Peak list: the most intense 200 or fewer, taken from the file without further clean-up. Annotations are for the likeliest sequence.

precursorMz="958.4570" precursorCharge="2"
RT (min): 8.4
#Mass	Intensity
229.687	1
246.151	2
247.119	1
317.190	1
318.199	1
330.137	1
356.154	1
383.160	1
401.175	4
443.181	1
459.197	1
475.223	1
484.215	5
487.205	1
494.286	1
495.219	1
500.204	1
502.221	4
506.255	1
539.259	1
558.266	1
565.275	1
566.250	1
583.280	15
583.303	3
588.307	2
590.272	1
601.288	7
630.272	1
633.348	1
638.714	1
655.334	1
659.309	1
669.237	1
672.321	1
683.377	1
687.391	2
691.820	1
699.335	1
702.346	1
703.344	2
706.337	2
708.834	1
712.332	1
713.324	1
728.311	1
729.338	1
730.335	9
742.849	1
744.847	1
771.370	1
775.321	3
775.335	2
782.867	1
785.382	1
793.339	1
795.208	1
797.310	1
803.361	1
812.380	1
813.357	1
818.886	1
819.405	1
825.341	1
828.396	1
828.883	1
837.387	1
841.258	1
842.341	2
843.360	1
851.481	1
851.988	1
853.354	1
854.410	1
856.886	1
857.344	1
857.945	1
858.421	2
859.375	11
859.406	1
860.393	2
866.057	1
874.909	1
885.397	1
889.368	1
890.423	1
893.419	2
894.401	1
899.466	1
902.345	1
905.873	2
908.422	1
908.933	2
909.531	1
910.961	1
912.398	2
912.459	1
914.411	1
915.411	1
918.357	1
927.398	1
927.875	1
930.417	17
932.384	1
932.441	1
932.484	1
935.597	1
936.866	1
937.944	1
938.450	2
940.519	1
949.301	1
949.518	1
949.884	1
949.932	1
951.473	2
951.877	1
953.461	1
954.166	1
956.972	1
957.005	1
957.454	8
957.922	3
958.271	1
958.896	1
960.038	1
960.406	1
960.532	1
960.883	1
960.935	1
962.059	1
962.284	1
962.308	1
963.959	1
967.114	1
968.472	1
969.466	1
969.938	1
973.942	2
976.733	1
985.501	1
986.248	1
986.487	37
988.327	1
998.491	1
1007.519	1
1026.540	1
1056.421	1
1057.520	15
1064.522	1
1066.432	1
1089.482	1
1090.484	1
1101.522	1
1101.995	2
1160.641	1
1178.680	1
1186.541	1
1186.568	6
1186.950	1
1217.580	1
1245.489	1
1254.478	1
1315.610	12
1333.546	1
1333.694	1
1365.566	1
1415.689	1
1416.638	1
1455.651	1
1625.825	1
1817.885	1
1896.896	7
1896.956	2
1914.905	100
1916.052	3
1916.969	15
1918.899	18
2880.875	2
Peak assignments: y10+ (986.487), b10+ (930.417), b7-H2O+ (583.280), y11+ (1057.520), y13+ (1315.610), b9+ (859.375), b8+ (730.335), b7+ (601.288), y12+ (1186.568), b6-H2O+ (484.215), b6+ (502.221), b5+ (401.175), y6+ (588.307), b10-H2O+ (912.398), y2+ (246.151), p-NH3++ (949.932), y3+ (317.190), b8-H2O+ (712.332), y14-NH3++ (699.335), y10-H2O+ (968.472), y8-NH3+ (785.382), b5-H2O+ (383.160), b4+ (330.137)
Leading candidate: (cam)-SGGAATVEEAPSDVEAAAAR
Confidence in the match: long shot, 35%
Next best: other (likely, 65%)
Observed mass: 1914.899 Da

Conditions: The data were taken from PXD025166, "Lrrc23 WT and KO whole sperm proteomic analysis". Sample: Mus musculus. Proteins were cut into peptides with trypsin. Acquired on timsTOF Pro.